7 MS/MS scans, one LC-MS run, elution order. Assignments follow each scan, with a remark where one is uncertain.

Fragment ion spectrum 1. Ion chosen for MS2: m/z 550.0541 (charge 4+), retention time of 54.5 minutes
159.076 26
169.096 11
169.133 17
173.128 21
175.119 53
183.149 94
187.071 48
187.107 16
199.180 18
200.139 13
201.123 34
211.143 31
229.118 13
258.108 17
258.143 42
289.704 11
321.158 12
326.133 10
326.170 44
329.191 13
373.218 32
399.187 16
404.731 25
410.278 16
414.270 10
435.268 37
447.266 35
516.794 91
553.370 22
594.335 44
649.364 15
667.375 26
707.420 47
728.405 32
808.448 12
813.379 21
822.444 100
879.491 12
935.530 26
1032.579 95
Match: ADAPIKAPVSDVPIDLFSGKR as its M+1 isotope
Conf.: probable, 90%
PTMs: none; Precursor neutral mass: 2196.187 Da (M+1 peak)
Ions assigned: {"159.076": "a2+", "169.096": "int(AP)", "175.119": "y1+", "183.149": "int(PI-CO)", "187.071": "b2+", "187.107": "int(VS)", "200.139": "int(KA)", "201.123": "int(ID-CO)", "211.143": "int(PI)", "229.118": "int(ID)", "258.108": "b3+", "326.170": "int(PID)", "399.187": "int(PVSD)", "410.278": "int(APIK)", "447.266": "y4+", "516.794": "y9++", "594.335": "y5+", "649.364": "b7-H2O+", "667.375": "b7+", "707.420": "y6+", "822.444": "y7+", "935.530": "y8+", "1032.579": "y9+"}

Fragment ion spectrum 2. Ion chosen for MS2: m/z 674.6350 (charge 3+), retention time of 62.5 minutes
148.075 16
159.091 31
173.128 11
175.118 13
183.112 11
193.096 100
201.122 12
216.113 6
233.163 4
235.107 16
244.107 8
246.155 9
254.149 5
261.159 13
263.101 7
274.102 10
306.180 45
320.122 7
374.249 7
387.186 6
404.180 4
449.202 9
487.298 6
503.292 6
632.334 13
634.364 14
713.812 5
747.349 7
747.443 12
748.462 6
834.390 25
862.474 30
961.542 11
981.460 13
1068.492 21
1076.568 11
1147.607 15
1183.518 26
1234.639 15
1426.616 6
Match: [Carbamidomethyl]-YIDFGWDSFSDEEKAR
Conf.: favoured, 70%
Other contenders: YID[Carbamidomethyl]FGWDSFSDEEKAR (outside chance, 5%)
The site of the modification is ambiguous.
Precursor neutral mass: 2020.883 Da
Ions assigned (top candidate): {"159.091": "imm. W", "175.118": "y1+", "193.096": "a1+", "216.113": "int(GW-CO)", "235.107": "int(SF)", "244.107": "int(GW)", "246.155": "y2+", "263.101": "int(DF)", "306.180": "a2+", "320.122": "int(DFG)", "374.249": "y3+", "387.186": "int(EEK)", "449.202": "b3+", "503.292": "y4+", "632.334": "y5+", "713.812": "y12++", "834.390": "y7+", "981.460": "y8+", "1068.492": "y9+", "1183.518": "y10+", "1426.616": "y12+"}

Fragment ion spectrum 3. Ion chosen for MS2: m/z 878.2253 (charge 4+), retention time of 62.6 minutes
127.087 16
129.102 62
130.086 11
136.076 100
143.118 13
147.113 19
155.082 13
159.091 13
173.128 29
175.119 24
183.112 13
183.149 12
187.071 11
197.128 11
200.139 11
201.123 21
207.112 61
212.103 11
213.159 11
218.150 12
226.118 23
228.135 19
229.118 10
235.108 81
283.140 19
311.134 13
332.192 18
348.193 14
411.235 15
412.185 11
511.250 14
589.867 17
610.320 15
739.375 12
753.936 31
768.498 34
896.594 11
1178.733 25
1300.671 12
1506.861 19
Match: YALNPQGEVVKDAELIDFPGSSPGQKPILLNAK as its M+1 isotope
Conf.: probable, 90%
PTMs: none; Species: Phaeodactylum tricornutum; Precursor neutral mass: 3508.872 Da (M+1 peak)
Ions assigned: {"127.087": "int(PG-CO)", "129.102": "y1-H2O+", "130.086": "y1-NH3+", "136.076": "imm. Y", "147.113": "y1+", "155.082": "int(PG)", "187.071": "int(GE)", "200.139": "y2-H2O+", "201.123": "y2-NH3+", "207.112": "a2+", "212.103": "int(NP)", "218.150": "y2+", "226.118": "int(PQ)", "228.135": "int(LN)", "229.118": "int(EV)", "235.108": "b2+", "283.140": "int(PQG)", "332.192": "y3+", "348.193": "b3+", "411.235": "int(PGQK)", "412.185": "int(PQGE)", "511.250": "int(PQGEV)", "589.867": "y11++", "610.320": "int(PQGEVV)", "753.936": "y15++", "768.498": "y7+", "896.594": "y8+", "1178.733": "y11+", "1506.861": "y15+"}

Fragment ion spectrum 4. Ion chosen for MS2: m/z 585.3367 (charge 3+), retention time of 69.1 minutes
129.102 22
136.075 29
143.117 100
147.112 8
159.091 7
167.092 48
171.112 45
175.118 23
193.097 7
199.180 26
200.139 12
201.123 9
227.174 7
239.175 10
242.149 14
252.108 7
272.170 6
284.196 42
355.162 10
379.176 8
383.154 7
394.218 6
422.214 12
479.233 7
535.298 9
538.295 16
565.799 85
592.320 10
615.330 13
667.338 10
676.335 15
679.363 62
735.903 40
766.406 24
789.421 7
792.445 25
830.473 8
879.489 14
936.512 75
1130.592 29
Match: GILLGAVH[Carbamidomethyl]GIVESLYR
Conf.: probable, 90%
PTMs: carbamidomethylation on H8; Precursor neutral mass: 1752.988 Da
Ions assigned: {"136.075": "imm. Y", "143.117": "a2+", "171.112": "b2+", "175.118": "y1+", "199.180": "int(IL-CO)", "201.123": "int(SL)", "227.174": "int(IL)", "242.149": "int(LGA)", "252.108": "int(H[Carbamidomethyl]G)", "284.196": "b3+", "422.214": "int(GAVH[Carbamidomethyl])", "538.295": "y4+", "565.799": "y9++", "615.330": "y10++", "667.338": "y5+", "679.363": "y12++", "735.903": "y13++", "766.406": "y6+", "792.445": "y14++", "879.489": "y7+", "936.512": "y8+", "1130.592": "y9+"}

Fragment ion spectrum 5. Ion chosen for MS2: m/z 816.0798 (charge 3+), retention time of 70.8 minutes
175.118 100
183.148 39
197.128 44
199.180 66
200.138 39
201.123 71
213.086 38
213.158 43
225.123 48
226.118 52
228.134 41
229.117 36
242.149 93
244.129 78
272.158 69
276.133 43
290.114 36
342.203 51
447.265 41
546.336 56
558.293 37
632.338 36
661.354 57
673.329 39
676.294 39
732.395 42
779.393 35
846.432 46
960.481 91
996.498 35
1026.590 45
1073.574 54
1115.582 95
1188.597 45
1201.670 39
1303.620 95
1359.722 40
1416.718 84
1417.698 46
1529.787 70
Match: IQADDFQVLLDDINNADVSK[Carbamidomethyl]R
Conf.: favoured, 70%
Precursor neutral mass: 2445.218 Da
Ions assigned: {"175.118": "y1+", "200.138": "int(QV-CO)", "201.123": "int(LD-CO)", "213.158": "int(VL)", "225.123": "b2-NH3+", "228.134": "int(QV)", "229.117": "int(LD)", "242.149": "b2+", "276.133": "int(FQ)", "342.203": "int(LLD)", "447.265": "y3+", "546.336": "y4+", "661.354": "y5+", "732.395": "y6+", "846.432": "y7+", "960.481": "y8+", "1073.574": "y9+", "1188.597": "y10+", "1303.620": "y11+", "1416.718": "y12+", "1529.787": "y13+"}

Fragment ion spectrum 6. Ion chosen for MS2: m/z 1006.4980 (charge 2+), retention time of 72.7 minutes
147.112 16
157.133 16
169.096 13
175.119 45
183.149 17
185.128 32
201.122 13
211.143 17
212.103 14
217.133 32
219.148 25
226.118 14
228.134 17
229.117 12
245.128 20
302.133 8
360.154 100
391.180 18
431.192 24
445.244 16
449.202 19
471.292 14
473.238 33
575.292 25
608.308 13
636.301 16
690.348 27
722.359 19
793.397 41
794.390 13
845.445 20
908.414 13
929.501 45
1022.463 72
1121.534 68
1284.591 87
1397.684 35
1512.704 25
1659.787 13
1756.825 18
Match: VFSDVFNC[Carbamidomethyl]LPASALVDEK as its M+1 isotope
Conf.: uncertain, 60%
Precursor neutral mass: 2010.981 Da (M+1 peak)
Ions assigned: {"147.112": "y1+", "219.148": "a2+", "391.180": "y3+", "431.192": "b4-H2O+", "449.202": "b4+", "929.501": "y9+", "1659.787": "y15-H2O+"}

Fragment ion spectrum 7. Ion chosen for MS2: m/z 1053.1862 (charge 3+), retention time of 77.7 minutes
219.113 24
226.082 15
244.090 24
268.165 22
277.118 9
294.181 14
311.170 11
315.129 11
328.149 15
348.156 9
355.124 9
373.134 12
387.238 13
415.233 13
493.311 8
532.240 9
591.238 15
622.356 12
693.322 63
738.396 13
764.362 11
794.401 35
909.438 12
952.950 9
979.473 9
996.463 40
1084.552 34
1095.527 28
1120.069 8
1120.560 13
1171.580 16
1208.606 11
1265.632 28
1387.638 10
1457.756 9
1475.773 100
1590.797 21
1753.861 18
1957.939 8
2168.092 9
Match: AFENEAGVTAPLGFYDPLGLVSDGDEAKFK
Conf.: secure, 99%
PTMs: none; Species: Phaeodactylum tricornutum; Precursor neutral mass: 3156.537 Da
Ions assigned: {"219.113": "b2+", "226.082": "int(EN-H2O)", "244.090": "int(EN)", "268.165": "int(PLG)", "277.118": "int(FE)", "294.181": "y2+", "315.129": "int(NEA)", "348.156": "b3+", "355.124": "int(ENE-H2O)", "373.134": "int(ENE)", "415.233": "int(PLGF)", "493.311": "y4+", "591.238": "b5+", "622.356": "y5+", "693.322": "int(PLGFYD)", "738.396": "y14++", "794.401": "y7+", "909.438": "y8+", "979.473": "y18++", "996.463": "y9+", "1084.552": "y20++", "1095.527": "y10+", "1120.069": "y21++", "1208.606": "y11+", "1265.632": "y12+", "1387.638": "b14-NH3+", "1457.756": "y14-H2O+", "1475.773": "y14+", "1590.797": "y15+", "1753.861": "y16+", "1957.939": "y18+", "2168.092": "y20+"}

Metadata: Species of origin: Phaeodactylum tricornutum. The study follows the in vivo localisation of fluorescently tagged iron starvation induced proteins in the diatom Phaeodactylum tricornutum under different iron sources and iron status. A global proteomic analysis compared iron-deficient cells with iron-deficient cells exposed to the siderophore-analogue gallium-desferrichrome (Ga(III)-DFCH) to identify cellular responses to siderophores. Sample conditions: material: cells. The proteins had been digested by trypsin. Spectrometer: Q Exactive Plus.